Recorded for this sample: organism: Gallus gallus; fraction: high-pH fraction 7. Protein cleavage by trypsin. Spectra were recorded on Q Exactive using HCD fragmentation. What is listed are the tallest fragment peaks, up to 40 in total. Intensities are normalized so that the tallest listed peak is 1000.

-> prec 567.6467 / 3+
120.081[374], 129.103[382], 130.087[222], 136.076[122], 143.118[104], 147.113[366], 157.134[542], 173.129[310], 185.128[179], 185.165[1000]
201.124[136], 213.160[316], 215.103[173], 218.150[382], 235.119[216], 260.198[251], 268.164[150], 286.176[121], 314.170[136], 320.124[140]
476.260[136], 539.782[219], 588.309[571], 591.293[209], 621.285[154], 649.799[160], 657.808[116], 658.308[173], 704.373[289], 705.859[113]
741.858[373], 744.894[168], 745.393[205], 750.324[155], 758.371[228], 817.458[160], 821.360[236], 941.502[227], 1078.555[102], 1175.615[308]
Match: LVVDVPHYEFLELK, 90%
Mods: none; Molecular formula: C82H125N17O22; Monoisotopic mass: 1699.9185 Da; Precursor mass error: -0.1 ppm; Matched intensity: 54%; Backbone bonds with an ion: 6 of 13; Source protein: FAST kinase domain-containing protein 4 (TBRG4, A0A8V1AC66); Taxon: Gallus gallus; Measured neutral mass: 1699.918 Da; Specificity: one end was not made by the enzyme
Ions assigned: 185.165 [a2+], 588.309 [y9++], 129.103 [y1-H2O+], 120.081 [imm F], 147.113 [y1+], 213.160 [b2+], 1175.615 [y9+], 260.198 [y2+], 941.502 [y7+], 130.087 [y1-NH3+], 539.782 [y8++], 235.119 [int(PH)], 745.393 [y12++ isotope], 215.103 [int(VD)], 744.894 [y12++], 314.170 [int(VVD)], 136.076 [imm Y], 1078.555 [y8+]